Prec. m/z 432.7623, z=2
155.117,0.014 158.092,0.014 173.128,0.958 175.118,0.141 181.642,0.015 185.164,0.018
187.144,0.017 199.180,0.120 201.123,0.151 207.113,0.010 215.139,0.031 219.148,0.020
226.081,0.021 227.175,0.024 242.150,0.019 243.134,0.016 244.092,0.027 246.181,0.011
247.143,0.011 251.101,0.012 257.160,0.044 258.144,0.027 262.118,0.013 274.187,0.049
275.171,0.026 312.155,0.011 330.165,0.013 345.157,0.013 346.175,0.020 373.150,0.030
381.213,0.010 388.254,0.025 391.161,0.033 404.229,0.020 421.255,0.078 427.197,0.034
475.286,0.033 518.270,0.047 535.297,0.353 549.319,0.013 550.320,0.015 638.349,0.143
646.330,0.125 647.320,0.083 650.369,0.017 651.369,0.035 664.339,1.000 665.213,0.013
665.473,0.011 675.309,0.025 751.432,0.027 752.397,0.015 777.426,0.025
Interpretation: LIYSLQK
How sure: fairly high
Modifications: none | Elemental formula: C41H69N9O11 | Calculated mass: 863.5117 Da | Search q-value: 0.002 | Source protein: Low-affinity phosphate transporter PHO91 (PHO91, P27514) | Neutral mass: 863.510 Da | Order not shown by the fragments: Q6-K7
Peak assignments: 199.180: a2; 227.175: b2; 257.160: y2-H2O; 258.144: y2-NH3; 275.171: y2; 388.254: y3; 475.286: y4; 638.349: y5; 751.432: y6

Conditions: Sample origin: Saccharomyces cerevisiae. Sample conditions: strain: BY4741; material: isolated vacuoles; genotype: vps35 deletion; time: stationary phase. Protease used: trypsin. Data were collected with HCD fragmentation on Orbitrap Eclipse.